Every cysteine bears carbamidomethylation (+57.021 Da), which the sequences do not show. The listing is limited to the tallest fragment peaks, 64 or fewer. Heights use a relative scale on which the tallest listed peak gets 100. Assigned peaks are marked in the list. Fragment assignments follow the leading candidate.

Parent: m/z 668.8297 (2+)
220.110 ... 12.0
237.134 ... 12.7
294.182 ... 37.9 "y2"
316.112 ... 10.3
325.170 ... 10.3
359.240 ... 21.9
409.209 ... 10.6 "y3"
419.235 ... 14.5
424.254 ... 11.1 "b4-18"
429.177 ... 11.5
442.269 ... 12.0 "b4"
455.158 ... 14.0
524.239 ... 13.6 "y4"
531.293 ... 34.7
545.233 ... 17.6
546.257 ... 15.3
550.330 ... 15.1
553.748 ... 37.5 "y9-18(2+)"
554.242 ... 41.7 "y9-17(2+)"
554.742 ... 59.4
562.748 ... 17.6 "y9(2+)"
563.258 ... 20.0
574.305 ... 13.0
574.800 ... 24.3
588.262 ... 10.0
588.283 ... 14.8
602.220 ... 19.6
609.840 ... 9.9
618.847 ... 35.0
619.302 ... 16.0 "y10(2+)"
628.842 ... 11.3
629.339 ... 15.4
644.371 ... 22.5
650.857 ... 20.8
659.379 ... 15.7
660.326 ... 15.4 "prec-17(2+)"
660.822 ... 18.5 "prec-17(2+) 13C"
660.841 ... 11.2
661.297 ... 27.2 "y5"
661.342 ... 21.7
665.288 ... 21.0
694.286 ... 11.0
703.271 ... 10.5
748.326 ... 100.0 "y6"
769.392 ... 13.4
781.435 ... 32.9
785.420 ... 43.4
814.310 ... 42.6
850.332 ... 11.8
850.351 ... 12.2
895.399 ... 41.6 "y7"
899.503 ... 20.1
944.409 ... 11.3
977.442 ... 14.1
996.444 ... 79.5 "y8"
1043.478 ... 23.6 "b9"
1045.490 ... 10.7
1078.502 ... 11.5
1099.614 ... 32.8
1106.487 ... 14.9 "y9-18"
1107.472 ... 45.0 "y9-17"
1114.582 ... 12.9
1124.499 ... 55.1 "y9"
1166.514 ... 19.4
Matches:
* VIQTFSHDDFK (confident)
Mods: none; Elemental formula: C61H89N15O19; Monoisotopic mass: 1335.6459 Da; Precursor mass error: -0.8 ppm; Intensity explained: 42%; Backbone bonds with an ion: 9 of 10; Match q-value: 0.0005; Stretches of unproven order: F10-K11

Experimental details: The sample derives from Adineta vaga. Sample details: material: whole animal soluble protein extract. The enzyme used for digestion was trypsin. MS instrument: timsTOF Pro.